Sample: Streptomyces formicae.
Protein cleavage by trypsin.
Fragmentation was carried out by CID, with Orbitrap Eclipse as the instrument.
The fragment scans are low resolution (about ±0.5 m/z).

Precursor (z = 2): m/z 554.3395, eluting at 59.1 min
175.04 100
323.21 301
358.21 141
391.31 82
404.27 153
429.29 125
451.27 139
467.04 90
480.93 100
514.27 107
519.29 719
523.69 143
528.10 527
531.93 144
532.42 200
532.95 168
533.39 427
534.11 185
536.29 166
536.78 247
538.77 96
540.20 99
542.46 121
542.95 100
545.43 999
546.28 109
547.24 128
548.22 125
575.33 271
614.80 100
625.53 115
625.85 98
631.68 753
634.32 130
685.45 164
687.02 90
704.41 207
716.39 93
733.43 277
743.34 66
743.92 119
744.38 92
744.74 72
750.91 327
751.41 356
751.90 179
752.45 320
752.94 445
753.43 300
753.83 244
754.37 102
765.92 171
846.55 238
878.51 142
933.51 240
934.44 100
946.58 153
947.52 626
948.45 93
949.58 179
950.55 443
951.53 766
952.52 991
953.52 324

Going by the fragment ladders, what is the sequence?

The 2+ precursor ion, m/z 554.3395, has neutral mass 1106.664 Da.

In the y series, reading runs from the C-terminus and begins at water plus a proton (19.018):
y1 175.04: +156.02 = R
y 575.33: +400.29 = an unassigned stretch
y 704.41: +129.08 = E
Remaining mass between the last y ion and MH+: 403.26 = V with the terminal +304.21

b series, read from the N-terminus, beginning at a proton (1.007):
b1 404.27: +403.26 = V with the terminal +304.21
b2 533.39: +129.12 = E
b3 634.32: +100.93 = T
b4 733.43: +99.11 = V
b5 846.55: +113.12 = L/I
b6 933.51: +86.96 = S
Step from the final b ion to the whole peptide (MH+ - H2O): 156.15 = R

The sequence assigned to this spectrum is (tmtpro)-VETVLSR, and its computed mass is 1106.662 Da. The masses do not tell L from I, so that choice is not read from the ladders.

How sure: 0.99
Labelled peaks: 175.04 y_1, 358.21 y_3-NH3, 404.27 b_1, 533.39 b_2, 545.43 parent-H2O^2+, 575.33 y_5, 634.32 b_3, 704.41 y_6, 733.43 b_4, 846.55 b_5, 933.51 b_6, 934.44 b_6 isotope